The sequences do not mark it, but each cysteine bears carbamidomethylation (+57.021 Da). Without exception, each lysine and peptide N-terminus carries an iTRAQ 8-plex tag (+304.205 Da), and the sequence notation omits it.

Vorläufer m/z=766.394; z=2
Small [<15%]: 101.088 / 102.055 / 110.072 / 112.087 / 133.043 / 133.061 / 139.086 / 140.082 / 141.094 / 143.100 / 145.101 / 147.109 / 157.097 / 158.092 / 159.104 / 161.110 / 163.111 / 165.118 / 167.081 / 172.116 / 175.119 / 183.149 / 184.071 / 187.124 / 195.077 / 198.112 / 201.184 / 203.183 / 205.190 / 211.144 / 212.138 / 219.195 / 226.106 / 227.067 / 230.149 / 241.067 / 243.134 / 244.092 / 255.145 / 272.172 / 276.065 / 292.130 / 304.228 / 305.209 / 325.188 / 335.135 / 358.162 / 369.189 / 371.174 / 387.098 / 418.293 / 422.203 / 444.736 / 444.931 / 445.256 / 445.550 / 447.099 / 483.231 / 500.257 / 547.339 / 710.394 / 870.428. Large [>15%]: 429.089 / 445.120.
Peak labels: 175.119: y1, 272.172: y2, 500.257: y4, 710.394: y6, 870.428: y7, 418.293: b1, 547.339: b2, 158.092: y1-NH3, 255.145: y2-NH3, 369.189: y3-NH3, 483.231: y4-NH3, 102.055: E immonium, 112.087: R-NH3 immonium, 133.043: C(cam) immonium, 305.209: intact tag
What it could be:
1) IEDCPINNPR [0.99]
Backbone bonds with an ion: 7 of 9 | Protein: Adenomatous polyposis coli protein (Apc, P70478) | Residues: 2661-2670 | Residues the ladder does not order: P5-I6

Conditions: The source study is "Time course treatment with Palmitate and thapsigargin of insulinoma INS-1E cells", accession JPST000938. Origin (species): Rattus rattus. The sample: material: INS-1E insulinoma cells; strain: INS-1E. Proteins were proteolysed with trypsin. The instrument was LTQ Orbitrap Velos, and the fragmentation method was HCD.